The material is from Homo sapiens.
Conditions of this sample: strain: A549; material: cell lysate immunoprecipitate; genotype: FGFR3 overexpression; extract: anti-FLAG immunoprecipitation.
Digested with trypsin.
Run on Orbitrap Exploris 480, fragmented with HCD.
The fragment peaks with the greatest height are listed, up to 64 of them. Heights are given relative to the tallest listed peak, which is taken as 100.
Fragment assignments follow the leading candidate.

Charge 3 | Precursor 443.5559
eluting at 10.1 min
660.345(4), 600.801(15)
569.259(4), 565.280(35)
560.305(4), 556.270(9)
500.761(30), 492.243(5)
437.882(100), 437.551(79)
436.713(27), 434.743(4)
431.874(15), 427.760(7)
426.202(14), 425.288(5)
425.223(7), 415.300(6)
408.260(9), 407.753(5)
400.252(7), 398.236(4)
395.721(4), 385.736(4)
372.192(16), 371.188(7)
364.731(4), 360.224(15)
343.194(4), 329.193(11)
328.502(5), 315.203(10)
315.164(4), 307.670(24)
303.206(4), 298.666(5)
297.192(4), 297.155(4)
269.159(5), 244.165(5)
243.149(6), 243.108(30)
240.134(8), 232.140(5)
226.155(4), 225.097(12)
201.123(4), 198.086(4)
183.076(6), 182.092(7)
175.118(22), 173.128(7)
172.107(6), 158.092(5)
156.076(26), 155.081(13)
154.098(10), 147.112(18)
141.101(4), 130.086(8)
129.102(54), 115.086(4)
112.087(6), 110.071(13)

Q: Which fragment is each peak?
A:
- 175.118: y1 +R
- 329.193: y3 +GP
- 243.149: y4++ +R
- 307.670: y5++ +E
- 372.192: y6++ +E
- 436.713: y7++ +E
- 500.761: y8++ +K
- 565.280: y9++ +E
- 600.801: y10++ +A
- 158.092: y1-NH3
- 298.666: y5-H2O++
- 492.243: y8-NH3++
- 556.270: y9-H2O++
- 182.092: b2-H2O
- 183.076: b2-NH3
- 569.259: b5-NH3
- 172.107: a2
- 437.551: parent-H2O+++
- 437.882: parent-NH3+++
- 155.081: internal GP
- 112.087: Imm-R-NH3

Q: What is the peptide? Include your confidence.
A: QAEKEEERGPR (prob. 99%)